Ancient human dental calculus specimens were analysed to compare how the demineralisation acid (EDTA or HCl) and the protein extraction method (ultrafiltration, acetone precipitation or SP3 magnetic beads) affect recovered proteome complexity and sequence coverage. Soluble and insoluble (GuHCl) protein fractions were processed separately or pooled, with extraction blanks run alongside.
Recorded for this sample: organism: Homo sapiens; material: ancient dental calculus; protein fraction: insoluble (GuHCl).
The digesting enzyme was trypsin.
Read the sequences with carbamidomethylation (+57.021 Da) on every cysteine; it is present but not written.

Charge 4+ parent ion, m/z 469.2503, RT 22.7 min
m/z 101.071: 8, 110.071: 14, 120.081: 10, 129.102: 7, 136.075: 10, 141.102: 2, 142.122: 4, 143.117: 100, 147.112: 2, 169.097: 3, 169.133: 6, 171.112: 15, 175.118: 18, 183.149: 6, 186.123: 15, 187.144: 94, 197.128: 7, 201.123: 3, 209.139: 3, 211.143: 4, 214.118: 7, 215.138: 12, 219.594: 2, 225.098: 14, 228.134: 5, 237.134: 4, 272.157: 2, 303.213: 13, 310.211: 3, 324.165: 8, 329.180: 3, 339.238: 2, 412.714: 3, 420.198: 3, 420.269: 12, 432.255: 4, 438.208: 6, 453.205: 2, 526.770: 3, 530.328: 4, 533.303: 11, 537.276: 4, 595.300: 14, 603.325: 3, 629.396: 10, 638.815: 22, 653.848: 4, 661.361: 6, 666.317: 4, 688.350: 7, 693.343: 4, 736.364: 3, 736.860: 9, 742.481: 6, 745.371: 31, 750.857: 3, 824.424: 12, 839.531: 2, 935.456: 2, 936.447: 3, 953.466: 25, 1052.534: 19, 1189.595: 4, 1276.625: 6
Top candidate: GITINVSHVEYQTEKR, 99%
Modifications: none | Precursor error: +1.4 ppm | Share of listed intensity explained: 82% | Bond coverage: 14 of 15 | Measured neutral mass: 1872.972 Da | Residues the ladder does not order: G1-I2
Marked peaks:
| m/z | ion |
|---|---|
| 143.117 | a2 |
| 187.144 | IT-CO internal |
| 745.371 | y12 2+ |
| 953.466 | y7 |
| 638.815 | y10 2+ |
| 1052.534 | y8 |
| 175.118 | y1 |
| 171.112 | b2 |
| 186.123 | NV-CO internal |
| 595.300 | y9 2+ |
| 225.098 | SH internal |
| 110.071 | immonium H |
| 303.213 | y2 |
| 215.138 | IT internal |
| 824.424 | y6 |
| 533.303 | y4 |
| 136.075 | immonium Y |
| 736.860 | y12-NH3 2+ |
| 101.071 | immonium Q |
| 324.165 | VSH internal |
| 688.350 | y11 2+ |
| 214.118 | NV internal |
| 197.128 | IT-H2O internal |
| 1276.625 | y10 |
| 661.361 | y5 |
| 438.208 | NVSH internal |
| 228.134 | IN internal |
| 1189.595 | y9 |
| 237.134 | HV internal |
| 432.255 | y3 |
| 329.180 | TIN internal |
| 209.139 | HV-CO internal |
| 936.447 | y7-NH3 |
| 526.770 | y8 2+ |
| 736.364 | y12-H2O 2+ |
| 412.714 | y6 2+ |
| 272.157 | b3 |
| 935.456 | y7-H2O |
| 453.205 | SHVE internal |